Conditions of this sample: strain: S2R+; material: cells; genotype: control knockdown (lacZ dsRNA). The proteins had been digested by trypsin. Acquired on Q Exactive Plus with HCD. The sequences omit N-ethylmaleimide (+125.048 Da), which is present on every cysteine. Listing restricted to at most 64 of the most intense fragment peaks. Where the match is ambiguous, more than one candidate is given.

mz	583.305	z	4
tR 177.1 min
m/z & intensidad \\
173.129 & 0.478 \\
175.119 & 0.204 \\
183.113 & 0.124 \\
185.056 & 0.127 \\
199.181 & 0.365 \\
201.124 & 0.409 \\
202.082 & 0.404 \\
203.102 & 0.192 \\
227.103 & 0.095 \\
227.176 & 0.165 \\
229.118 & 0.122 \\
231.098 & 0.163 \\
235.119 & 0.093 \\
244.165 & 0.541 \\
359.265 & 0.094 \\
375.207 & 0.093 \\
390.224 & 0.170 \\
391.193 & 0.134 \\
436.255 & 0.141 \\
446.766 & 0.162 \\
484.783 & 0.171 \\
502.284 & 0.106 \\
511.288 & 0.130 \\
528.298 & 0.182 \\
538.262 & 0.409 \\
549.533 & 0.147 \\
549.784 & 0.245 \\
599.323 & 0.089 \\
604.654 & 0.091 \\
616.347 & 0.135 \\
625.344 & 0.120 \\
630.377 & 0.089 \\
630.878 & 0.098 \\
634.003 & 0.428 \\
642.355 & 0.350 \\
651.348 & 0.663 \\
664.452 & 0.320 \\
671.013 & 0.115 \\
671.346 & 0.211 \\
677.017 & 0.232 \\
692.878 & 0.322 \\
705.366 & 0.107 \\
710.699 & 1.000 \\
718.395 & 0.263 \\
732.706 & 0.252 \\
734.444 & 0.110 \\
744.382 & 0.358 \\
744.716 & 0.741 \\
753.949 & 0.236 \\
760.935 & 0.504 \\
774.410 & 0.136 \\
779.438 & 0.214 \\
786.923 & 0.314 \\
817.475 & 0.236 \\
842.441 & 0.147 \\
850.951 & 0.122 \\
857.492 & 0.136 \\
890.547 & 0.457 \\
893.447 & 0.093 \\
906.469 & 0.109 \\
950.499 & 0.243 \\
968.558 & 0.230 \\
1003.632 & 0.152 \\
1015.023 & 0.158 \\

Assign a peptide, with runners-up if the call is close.
VTTEAQQHSVLDELKLFSER
P(correct): 0.99

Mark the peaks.
175.119 y1, 391.193 y3, 538.262 y4, 651.348 y5, 779.438 y6, 390.224 y6^2+, 446.766 y7^2+, 511.288 y8^2+, 625.344 y10^2+, 718.395 y12^2+, 786.923 y13^2+, 850.951 y14^2+, 950.499 y16^2+, 634.003 y16^3+, 1015.023 y17^2+, 677.017 y17^3+, 710.699 y18^3+, 744.382 y19^3+, 201.124 b2, 502.284 y8-H2O^2+, 842.441 y14-NH3^2+, 906.469 y15-NH3^2+, 183.113 b2-H2O, 173.129 a2, 203.102 TT internal, 229.118 LD internal, 231.098 TE internal, 744.716 y19^3+ 13C

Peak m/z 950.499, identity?
Identity of m/z 950.499: y16^2+ - the last 16 residues (AQQHSVLDELKLFSER), charge 2+.

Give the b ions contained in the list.
b2.